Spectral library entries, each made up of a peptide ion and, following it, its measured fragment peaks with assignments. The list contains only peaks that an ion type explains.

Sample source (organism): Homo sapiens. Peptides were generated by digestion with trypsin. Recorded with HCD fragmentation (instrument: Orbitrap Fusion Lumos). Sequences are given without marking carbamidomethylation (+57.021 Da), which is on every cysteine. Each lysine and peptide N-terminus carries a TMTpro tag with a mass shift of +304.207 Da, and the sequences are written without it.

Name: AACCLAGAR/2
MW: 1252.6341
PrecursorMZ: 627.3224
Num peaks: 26
158.092 29 y1-NH3+
175.118 100 y1+
229.129 13 y2-NH3+
246.155 12 y2+
286.150 23 y3-NH3+
303.175 17 y3+
305.213 21 cleaved tag
348.255 18 a1+
357.187 12 y4-NH3+
374.213 27 y4+
376.250 39 b1+
392.104 17 internal ACC
434.151 16 internal CCL
447.287 31 b2+
487.297 17 y5+
505.188 16 internal ACCL
607.317 32 b3+
618.315 10 prec-H2O++
647.328 20 y6+
739.352 18 a4+
767.347 69 b4+
807.357 17 y7+
878.394 58 y8+
880.430 34 b5+
951.467 25 b6+
1008.496 32 b7+
Estimated probability: 99%

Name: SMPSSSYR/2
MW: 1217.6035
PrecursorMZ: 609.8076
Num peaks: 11
136.075 100 Y immonium
158.092 28 y1-NH3+
175.118 84 y1+
305.214 48 cleaved tag
338.184 31 y2+
392.246 20 b1+
523.286 62 b2+
600.802 23 prec-H2O++
679.304 25 y6-NH3+
696.330 19 y6+
827.370 22 y7+
Estimated probability: 90%